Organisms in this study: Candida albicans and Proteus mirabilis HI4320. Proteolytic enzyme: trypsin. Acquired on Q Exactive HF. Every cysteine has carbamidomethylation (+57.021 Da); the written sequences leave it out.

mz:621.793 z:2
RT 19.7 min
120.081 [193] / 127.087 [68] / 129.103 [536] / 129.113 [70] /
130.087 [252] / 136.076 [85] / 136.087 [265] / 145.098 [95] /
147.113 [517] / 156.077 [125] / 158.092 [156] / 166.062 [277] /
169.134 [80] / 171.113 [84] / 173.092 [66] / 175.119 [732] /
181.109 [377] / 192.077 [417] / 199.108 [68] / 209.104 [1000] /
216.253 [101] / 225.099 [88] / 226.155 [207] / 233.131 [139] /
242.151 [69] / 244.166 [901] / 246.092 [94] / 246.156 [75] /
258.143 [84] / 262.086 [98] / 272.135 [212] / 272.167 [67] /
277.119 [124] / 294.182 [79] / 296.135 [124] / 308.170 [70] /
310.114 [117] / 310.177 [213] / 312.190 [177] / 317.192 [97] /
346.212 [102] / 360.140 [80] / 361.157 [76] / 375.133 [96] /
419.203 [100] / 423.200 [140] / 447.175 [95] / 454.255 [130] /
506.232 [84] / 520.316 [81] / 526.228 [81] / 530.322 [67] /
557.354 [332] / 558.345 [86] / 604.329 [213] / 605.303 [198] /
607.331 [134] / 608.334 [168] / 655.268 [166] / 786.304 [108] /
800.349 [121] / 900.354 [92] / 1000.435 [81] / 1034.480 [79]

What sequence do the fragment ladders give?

The precursor, m/z 621.793 with charge state 2+, has neutral mass 1241.571 Da.

In the y series, reading runs from the C-terminus and begins at water plus a proton (19.018):
y1 147.113: +128.095 = K
y2 244.166: +97.053 = P
y? 1034.480: +790.314 = a stretch that the mass alone does not identify
From the end of the y ladder to the whole peptide (MH+): 208.10 = perhaps A + H (order unknown)

From a start of one proton (1.007), the b ions read from the N-terminal end:
b2 209.104: +208.097 = perhaps A + H (order unknown)
b3 296.135: +87.031 = S
b5 526.228: +230.093 = perhaps E + T, or M + V (order unknown)
b6 655.268: +129.040 = E
b7 786.304: +131.036 = M
b8 900.354: +114.050 = N
The gap from the last b ion to the whole peptide (MH+, less water) is 324.21, which corresponds to a stretch that the mass alone does not identify

Given the precursor mass, the b ion at 900.354 and the y ion at 244.166 break bonds that are 99.07 apart: V

Reading, N- to C-terminus: [gap 208.097]S[gap 230.093]EMNVPK (unresolved stretches are given as masses).

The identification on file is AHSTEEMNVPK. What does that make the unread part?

208.097: AH, 208.096 by calculation
230.093: TE, 230.090 by calculation
The whole peptide comes to 1241.571 Da, against 1241.571 measured.

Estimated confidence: 99%
Peak annotations:
mz,ion
129.103,y_1-H2O
130.087,y_1-NH3
147.113,y_1
181.109,a_2
209.104,b_2
226.155,y_2-H2O
244.166,y_2
296.135,b_3
360.140,internal-TEE
375.133,internal-EMN
447.175,internal-STEE
526.228,b_5
655.268,b_6
786.304,b_7
900.354,b_8
1034.480,y_9